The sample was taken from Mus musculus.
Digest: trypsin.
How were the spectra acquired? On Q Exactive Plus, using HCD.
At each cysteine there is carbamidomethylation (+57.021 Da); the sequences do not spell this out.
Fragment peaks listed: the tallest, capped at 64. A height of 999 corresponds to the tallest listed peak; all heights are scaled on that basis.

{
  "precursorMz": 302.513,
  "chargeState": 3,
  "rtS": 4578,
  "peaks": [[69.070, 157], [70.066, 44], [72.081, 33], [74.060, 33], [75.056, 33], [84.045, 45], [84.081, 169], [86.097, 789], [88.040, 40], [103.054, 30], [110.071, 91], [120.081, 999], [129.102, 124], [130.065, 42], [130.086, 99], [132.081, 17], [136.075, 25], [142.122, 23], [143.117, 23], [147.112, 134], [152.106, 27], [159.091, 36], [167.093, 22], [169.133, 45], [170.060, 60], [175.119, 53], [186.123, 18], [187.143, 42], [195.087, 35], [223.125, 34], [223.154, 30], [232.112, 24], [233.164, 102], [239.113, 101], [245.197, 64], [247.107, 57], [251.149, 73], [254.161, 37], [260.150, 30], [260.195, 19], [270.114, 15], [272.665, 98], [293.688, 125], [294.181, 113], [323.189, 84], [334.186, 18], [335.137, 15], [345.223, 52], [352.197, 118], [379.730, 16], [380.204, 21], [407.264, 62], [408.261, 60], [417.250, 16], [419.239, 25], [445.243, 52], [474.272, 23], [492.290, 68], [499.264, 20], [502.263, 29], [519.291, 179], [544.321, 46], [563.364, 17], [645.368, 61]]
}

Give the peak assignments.
y1 +K at 147.112; y1 2+ at 74.060; y2 +F at 294.181; y3 +L at 407.264; y4 +H at 544.321; y4 2+ at 272.665; y5 +T at 645.368; y5 2+ at 323.189; y6 2+ +I at 379.730; b4 at 499.264; y1-H2O at 129.102; y1-NH3 at 130.086; a2 at 233.164; internal HL-CO at 223.154; internal TH at 239.113; internal HL at 251.149; internal ITH-H2O at 334.186; internal ITH at 352.197; imm K-NH3 at 84.081; imm L/I at 86.097; imm H at 110.071; imm F at 120.081

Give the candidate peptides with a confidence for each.
FITHLFK (very strong, 99%)

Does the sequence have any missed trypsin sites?
There are none.

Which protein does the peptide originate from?
Vacuolar protein sorting-associated protein 53 homolog (Vps53, Q8CCB4), residues 678 to 684.

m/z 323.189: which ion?
Assignment for m/z 323.189: y5 2+, i.e. the last 5 residues (THLFK), charge 2+.

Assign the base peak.
The m/z 120.081 peak is imm F, meaning the immonium ion of phenylalanine.